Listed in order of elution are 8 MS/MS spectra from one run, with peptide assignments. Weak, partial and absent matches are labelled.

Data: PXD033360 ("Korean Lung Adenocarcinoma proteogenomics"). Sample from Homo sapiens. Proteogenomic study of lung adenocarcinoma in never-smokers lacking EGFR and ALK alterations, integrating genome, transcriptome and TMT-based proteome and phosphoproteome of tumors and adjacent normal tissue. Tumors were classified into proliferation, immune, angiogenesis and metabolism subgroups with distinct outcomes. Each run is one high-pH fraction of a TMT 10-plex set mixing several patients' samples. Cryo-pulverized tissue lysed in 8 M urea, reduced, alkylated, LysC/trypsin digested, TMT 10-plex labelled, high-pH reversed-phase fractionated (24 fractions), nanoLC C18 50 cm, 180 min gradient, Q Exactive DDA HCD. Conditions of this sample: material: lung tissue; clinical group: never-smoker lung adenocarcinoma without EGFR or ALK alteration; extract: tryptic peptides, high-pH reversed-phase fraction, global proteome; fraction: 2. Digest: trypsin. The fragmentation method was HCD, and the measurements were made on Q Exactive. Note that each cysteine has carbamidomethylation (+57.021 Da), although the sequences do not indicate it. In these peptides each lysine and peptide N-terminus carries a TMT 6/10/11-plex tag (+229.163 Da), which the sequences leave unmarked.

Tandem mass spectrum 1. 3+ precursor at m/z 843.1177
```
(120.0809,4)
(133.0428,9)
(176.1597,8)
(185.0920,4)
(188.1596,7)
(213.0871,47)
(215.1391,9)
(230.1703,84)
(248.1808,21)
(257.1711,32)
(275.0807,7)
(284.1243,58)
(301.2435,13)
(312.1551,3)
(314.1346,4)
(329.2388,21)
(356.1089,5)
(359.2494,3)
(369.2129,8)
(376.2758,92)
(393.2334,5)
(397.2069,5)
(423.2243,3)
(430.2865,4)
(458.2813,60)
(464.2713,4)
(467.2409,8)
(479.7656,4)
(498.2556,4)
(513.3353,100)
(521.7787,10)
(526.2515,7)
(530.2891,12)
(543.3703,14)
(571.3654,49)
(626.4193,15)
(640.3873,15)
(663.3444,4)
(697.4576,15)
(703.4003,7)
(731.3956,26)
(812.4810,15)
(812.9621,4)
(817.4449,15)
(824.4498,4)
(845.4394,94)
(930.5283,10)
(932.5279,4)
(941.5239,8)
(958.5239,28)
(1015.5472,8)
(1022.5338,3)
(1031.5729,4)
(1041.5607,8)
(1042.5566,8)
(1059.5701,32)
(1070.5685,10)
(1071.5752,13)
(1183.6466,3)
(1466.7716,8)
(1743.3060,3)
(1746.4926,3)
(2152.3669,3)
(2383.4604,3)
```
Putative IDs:
- VEICNLTPDALEEDAIHK at M+2, probability 99%
Order taken from the database: P8-A10
Labelled peaks: [(133.0428, "imm(C(cam))"), (185.0920, "internal-PD-28"), (213.0871, "internal-PD"), (215.1391, "internal-LT"), (230.1703, "tag ion"), (257.1711, "y(2)^2+"), (275.0807, "internal-CN"), (284.1243, "internal-PDA"), (301.2435, "a(1)"), (314.1346, "internal-TPD"), (329.2388, "b(1)"), (359.2494, "y(1)-17"), (376.2758, "y(1)"), (397.2069, "internal-PDAL"), (430.2865, "a(2)"), (458.2813, "b(2)"), (513.3353, "y(2)"), (526.2515, "internal-PDALE"), (543.3703, "a(3)"), (571.3654, "b(3)"), (626.4193, "y(3)"), (697.4576, "y(4)"), (703.4003, "a(4)"), (731.3956, "b(4)"), (812.4810, "y(5)"), (817.4449, "a(5)"), (845.4394, "b(5)"), (930.5283, "a(6)"), (941.5239, "y(6)"), (958.5239, "b(6)"), (1031.5729, "a(7)"), (1041.5607, "b(7)-18"), (1042.5566, "b(7)-18 isotope"), (1059.5701, "b(7)"), (1070.5685, "y(7)"), (1071.5752, "y(7) isotope"), (1183.6466, "y(8)"), (1466.7716, "y(11)")]

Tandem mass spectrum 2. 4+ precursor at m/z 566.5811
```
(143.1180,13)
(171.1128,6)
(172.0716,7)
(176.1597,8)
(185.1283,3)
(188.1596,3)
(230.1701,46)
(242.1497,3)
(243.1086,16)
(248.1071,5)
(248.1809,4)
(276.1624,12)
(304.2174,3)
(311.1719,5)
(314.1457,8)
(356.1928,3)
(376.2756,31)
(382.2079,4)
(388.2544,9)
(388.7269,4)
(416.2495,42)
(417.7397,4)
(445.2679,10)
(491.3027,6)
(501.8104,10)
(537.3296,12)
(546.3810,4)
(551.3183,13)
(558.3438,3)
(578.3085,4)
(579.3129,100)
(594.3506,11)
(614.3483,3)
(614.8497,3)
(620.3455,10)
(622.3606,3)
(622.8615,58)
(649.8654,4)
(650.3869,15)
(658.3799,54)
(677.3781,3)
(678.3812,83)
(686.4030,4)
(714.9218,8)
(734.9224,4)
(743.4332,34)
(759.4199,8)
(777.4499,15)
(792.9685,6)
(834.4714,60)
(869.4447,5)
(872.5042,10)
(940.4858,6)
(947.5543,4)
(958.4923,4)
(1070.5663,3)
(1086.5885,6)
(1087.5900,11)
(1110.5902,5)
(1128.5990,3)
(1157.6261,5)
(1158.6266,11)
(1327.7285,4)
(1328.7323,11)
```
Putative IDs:
- WYVVGLAGNAILREDK at M+1, probability 99%
Order taken from the database: none
Labelled peaks: [(143.1180, "internal-GL-28"), (171.1128, "internal-GL"), (172.0716, "internal-GN"), (185.1283, "internal-LA"), (230.1701, "tag ion"), (242.1497, "internal-GLA"), (243.1086, "internal-AGN"), (314.1457, "internal-AGNA"), (356.1928, "internal-LAGN"), (376.2756, "y(1)"), (388.2544, "a(1)"), (388.7269, "y(4)^2+"), (416.2495, "b(1)"), (445.2679, "y(5)^2+"), (491.3027, "y(2)"), (501.8104, "y(6)^2+"), (537.3296, "y(7)^2+"), (551.3183, "a(2)"), (579.3129, "b(2)"), (594.3506, "y(8)^2+"), (614.3483, "y(9)-17^2+"), (614.8497, "y(9)-17^2+ isotope"), (620.3455, "y(3)"), (622.8615, "y(9)^2+"), (649.8654, "y(10)-17^2+"), (650.3869, "a(3)"), (658.3799, "y(10)^2+"), (678.3812, "b(3)"), (714.9218, "y(11)^2+"), (734.9224, "y(12)-17^2+"), (743.4332, "y(12)^2+"), (759.4199, "y(4)-17"), (777.4499, "b(4)"), (792.9685, "y(13)^2+"), (834.4714, "b(5)"), (872.5042, "y(5)-17"), (947.5543, "b(6)")]

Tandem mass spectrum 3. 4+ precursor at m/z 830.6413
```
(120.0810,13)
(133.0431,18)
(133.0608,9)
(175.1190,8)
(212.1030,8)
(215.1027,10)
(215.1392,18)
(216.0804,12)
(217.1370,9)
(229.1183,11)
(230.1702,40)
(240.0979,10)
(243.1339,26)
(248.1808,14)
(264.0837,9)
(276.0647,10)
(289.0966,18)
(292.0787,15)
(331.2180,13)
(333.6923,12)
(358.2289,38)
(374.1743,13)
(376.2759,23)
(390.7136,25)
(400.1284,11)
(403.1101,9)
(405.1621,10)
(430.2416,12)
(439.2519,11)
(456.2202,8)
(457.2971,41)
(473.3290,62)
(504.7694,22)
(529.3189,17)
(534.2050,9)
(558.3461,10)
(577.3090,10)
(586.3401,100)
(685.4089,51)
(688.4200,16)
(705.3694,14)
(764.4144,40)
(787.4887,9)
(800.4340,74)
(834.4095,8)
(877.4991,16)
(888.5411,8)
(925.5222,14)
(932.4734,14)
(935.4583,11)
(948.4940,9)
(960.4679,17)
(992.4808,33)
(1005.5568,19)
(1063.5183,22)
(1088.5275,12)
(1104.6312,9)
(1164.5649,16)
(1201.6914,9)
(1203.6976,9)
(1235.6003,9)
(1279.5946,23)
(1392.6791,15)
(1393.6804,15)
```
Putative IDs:
- QVEVDCQQCMLEILDTAGTEQFTAM(ox)R at M+1, probability 75%
- QVEVDCQQCM(ox)LEILDTAGTEQFTAMR at M+1, probability 15%
Labelled peaks (first sequence): [(120.0810, "imm(F)"), (133.0431, "imm(C(cam))"), (175.1190, "y(1)"), (230.1702, "tag ion"), (358.2289, "b(1)"), (374.1743, "internal-MLE"), (405.1621, "internal-CML"), (430.2416, "y(4)-64"), (457.2971, "b(2)"), (534.2050, "internal-CMLE"), (558.3461, "a(3)"), (577.3090, "y(5)-64"), (586.3401, "b(3)"), (685.4089, "b(4)"), (705.3694, "y(6)-64"), (800.4340, "b(5)"), (834.4095, "y(7)-64"), (932.4734, "a(6)"), (935.4583, "y(8)-64"), (960.4679, "b(6)"), (992.4808, "y(9)-64"), (1063.5183, "y(10)-64"), (1088.5275, "b(7)"), (1164.5649, "y(11)-64"), (1279.5946, "y(12)-64"), (1392.6791, "y(13)-64"), (1393.6804, "y(13)-64 isotope")]

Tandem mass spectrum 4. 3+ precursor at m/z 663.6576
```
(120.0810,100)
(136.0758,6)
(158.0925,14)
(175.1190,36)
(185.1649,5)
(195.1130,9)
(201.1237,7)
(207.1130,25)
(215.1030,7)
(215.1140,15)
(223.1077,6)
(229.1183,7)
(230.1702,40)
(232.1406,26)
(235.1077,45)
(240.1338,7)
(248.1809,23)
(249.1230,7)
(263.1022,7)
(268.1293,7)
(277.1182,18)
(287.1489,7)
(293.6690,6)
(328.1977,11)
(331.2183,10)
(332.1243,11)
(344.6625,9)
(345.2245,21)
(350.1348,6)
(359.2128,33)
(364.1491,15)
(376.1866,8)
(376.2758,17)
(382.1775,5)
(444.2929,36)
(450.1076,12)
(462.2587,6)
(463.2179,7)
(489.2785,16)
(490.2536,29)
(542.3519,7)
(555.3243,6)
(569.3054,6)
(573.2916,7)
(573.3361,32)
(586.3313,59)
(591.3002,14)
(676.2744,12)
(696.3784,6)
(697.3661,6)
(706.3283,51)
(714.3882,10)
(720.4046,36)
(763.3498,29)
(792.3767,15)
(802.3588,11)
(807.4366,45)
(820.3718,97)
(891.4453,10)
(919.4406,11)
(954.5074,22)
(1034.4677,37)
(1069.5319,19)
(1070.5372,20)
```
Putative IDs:
- EMTDGGVDFSFEVIGR at M+1, probability 99%
Order taken from the database: none
Labelled peaks: [(120.0810, "imm(F)"), (158.0925, "y(1)-17"), (175.1190, "y(1)"), (201.1237, "internal-EV-28"), (207.1130, "internal-FS-28"), (215.1030, "internal-VD"), (215.1140, "y(2)-17"), (229.1183, "internal-EV"), (230.1702, "tag ion"), (232.1406, "y(2)"), (235.1077, "internal-FS"), (249.1230, "internal-FE-28"), (263.1022, "internal-DF"), (277.1182, "internal-FE"), (328.1977, "y(3)-17"), (331.2183, "a(1)"), (332.1243, "internal-DFS-18"), (345.2245, "y(3)"), (350.1348, "internal-DFS"), (359.2128, "b(1)"), (364.1491, "internal-SFE"), (376.1866, "internal-FEV"), (382.1775, "internal-FSF"), (444.2929, "y(4)"), (462.2587, "a(2)"), (463.2179, "internal-SFEV"), (490.2536, "b(2)"), (555.3243, "y(5)-18"), (573.2916, "b(3)-18"), (573.3361, "y(5)"), (591.3002, "b(3)"), (706.3283, "b(4)"), (720.4046, "y(6)"), (763.3498, "b(5)"), (792.3767, "a(6)"), (802.3588, "b(6)-18"), (807.4366, "y(7)"), (820.3718, "b(6)"), (891.4453, "a(7)"), (919.4406, "b(7)"), (954.5074, "y(8)"), (1034.4677, "b(8)"), (1069.5319, "y(9)"), (1070.5372, "y(9) isotope")]

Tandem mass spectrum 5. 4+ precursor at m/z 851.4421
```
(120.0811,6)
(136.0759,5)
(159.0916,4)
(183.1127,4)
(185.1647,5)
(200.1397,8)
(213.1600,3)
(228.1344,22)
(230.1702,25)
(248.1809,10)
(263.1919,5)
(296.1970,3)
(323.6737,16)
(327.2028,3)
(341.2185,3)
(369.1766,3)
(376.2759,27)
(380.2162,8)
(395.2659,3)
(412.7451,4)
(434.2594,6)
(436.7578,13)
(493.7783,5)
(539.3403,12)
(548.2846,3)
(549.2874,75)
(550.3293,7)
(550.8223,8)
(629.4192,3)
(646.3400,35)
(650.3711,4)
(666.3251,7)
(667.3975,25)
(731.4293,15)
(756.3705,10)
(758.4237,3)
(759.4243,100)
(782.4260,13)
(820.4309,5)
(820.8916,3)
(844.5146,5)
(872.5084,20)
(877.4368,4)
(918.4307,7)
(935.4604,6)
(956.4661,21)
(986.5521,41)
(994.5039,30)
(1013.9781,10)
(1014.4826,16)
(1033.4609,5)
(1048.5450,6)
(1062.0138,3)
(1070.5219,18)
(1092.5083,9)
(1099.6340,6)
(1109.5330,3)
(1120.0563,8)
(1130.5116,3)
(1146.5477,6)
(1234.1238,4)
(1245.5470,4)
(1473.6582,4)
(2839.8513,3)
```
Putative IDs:
- GFDPLLNLVLDGTIEYM(ox)RDPDDQYK at M+1, probability 99%
Order taken from the database: G1-F2, V9-R18, P20-D21
Labelled peaks: [(120.0811, "imm(F)"), (136.0759, "imm(Y)"), (185.1647, "internal-LV-28"), (200.1397, "internal-LN-28"), (213.1600, "internal-LV"), (228.1344, "internal-LN"), (230.1702, "tag ion"), (327.2028, "internal-NLV"), (341.2185, "internal-LLN"), (376.2759, "y(1)"), (434.2594, "b(2)"), (539.3403, "y(2)"), (549.2874, "b(3)"), (646.3400, "b(4)"), (650.3711, "y(3)-17"), (667.3975, "y(3)"), (731.4293, "a(5)"), (759.4243, "b(5)"), (782.4260, "y(4)"), (844.5146, "a(6)"), (872.5084, "b(6)"), (986.5521, "b(7)"), (994.5039, "y(6)"), (1092.5083, "y(7)-17"), (1099.6340, "b(8)"), (1109.5330, "y(7)")]

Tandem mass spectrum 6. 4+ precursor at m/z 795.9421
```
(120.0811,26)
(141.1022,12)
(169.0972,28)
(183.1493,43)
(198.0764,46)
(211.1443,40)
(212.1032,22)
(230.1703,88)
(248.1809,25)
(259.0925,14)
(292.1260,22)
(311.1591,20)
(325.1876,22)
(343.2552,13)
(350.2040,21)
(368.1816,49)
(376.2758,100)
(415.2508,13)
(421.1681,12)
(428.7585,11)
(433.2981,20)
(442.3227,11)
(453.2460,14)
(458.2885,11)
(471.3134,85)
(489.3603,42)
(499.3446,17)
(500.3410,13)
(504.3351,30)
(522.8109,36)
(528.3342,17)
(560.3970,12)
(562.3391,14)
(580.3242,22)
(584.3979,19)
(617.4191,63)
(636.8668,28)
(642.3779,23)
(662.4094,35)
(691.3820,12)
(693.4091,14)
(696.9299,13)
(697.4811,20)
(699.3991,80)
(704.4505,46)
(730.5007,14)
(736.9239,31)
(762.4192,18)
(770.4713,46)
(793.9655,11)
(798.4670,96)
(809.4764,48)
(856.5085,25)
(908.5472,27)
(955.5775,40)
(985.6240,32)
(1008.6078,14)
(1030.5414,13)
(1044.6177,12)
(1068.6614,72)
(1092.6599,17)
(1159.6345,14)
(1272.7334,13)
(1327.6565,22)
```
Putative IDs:
- IVGYFVSGCDPSIM(ox)GIGPVPAISGALK at M+1, probability 65%
- IVGYFVSGCDP(ox)SIMGIGPVPAISGALK at M+1, probability 15%
- IVGYFVSGCDPSIMGIGP(ox)VPAISGALK at M+1, probability 10%
Labelled peaks (first sequence): [(120.0811, "imm(F)"), (230.1703, "tag ion"), (325.1876, "internal-GIGP"), (343.2552, "b(1)"), (376.2758, "y(1)"), (442.3227, "b(2)"), (489.3603, "y(2)"), (499.3446, "b(3)"), (560.3970, "y(3)"), (617.4191, "y(4)"), (662.4094, "b(4)"), (704.4505, "y(5)"), (809.4764, "b(5)"), (908.5472, "b(6)"), (985.6240, "y(8)"), (1327.6565, "b(10)")]

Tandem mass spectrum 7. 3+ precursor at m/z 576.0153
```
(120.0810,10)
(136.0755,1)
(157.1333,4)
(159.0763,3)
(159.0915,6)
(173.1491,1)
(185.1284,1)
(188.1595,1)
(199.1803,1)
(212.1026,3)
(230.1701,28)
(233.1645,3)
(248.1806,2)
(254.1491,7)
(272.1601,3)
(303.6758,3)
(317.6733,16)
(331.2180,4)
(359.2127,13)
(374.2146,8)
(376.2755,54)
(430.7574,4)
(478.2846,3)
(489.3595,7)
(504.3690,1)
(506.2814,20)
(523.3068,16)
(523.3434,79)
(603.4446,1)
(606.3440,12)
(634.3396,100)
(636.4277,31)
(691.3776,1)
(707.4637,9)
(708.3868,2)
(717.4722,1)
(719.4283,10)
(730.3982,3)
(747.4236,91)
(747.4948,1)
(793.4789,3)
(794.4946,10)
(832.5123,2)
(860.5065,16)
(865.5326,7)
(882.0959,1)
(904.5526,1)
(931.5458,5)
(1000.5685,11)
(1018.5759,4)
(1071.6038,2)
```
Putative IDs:
- EFQLLASALFK at M+1, probability 99%
Order taken from the database: none
Labelled peaks: [(120.0810, "imm(F)"), (157.1333, "internal-LA-28"), (159.0763, "internal-AS"), (185.1284, "internal-LA"), (230.1701, "tag ion"), (254.1491, "internal-LAS-18"), (272.1601, "internal-LAS"), (331.2180, "a(1)"), (359.2127, "b(1)"), (376.2755, "y(1)"), (478.2846, "a(2)"), (506.2814, "b(2)"), (523.3434, "y(2)"), (606.3440, "a(3)"), (634.3396, "b(3)"), (636.4277, "y(3)"), (707.4637, "y(4)"), (719.4283, "a(4)"), (730.3982, "b(4)-17"), (747.4236, "b(4)"), (794.4946, "y(5)"), (832.5123, "a(5)"), (860.5065, "b(5)"), (865.5326, "y(6)"), (931.5458, "b(6)"), (1000.5685, "b(7)-18"), (1018.5759, "b(7)"), (1071.6038, "b(8)-18")]

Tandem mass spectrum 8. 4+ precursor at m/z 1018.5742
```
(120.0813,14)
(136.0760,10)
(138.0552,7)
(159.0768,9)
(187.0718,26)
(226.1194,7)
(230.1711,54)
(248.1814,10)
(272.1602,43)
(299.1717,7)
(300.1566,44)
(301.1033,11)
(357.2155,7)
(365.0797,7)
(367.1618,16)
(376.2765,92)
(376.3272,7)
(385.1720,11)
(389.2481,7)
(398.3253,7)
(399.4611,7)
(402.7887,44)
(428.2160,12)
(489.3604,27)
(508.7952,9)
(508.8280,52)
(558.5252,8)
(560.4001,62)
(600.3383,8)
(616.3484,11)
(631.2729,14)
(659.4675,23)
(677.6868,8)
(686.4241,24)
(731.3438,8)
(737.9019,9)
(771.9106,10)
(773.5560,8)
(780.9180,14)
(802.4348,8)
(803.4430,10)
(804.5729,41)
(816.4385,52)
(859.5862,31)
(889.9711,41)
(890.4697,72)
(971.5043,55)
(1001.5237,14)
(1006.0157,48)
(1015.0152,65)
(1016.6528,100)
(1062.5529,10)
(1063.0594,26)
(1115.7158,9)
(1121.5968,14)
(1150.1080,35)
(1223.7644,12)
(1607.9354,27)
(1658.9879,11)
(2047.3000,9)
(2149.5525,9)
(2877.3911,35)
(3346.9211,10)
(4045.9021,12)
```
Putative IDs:
- ASLDRPFTNLESAFYSIVGLSSLGAQVPDAKK at M+2, probability 90%
Order taken from the database: A1-D4, R5-F7, T8-S12, I17-L20, S21-L23, G24-Q26, P28-D29, A30-K31
Labelled peaks: [(120.0813, "imm(F)"), (136.0760, "imm(Y)"), (159.0768, "internal-SA"), (187.0718, "internal-DA"), (230.1711, "tag ion"), (299.1717, "internal-AQV"), (357.2155, "internal-SIVG"), (376.2765, "y(1)"), (402.7887, "y(3)^2+"), (508.7952, "b(7)^2+"), (508.8280, "y(5)^2+"), (616.3484, "b(4)"), (686.4241, "y(9)^2+"), (771.9106, "b(12)-18^2+"), (780.9180, "b(12)^2+"), (804.5729, "y(3)"), (816.4385, "b(13)^2+"), (889.9711, "b(14)^2+"), (890.4697, "b(14)^2+ isotope"), (971.5043, "b(15)^2+"), (1006.0157, "b(16)-18^2+"), (1015.0152, "b(16)^2+"), (1016.6528, "y(5)"), (1062.5529, "b(17)-18^2+"), (1063.0594, "b(17)-17^2+"), (1115.7158, "y(6)"), (1658.9879, "y(12)")]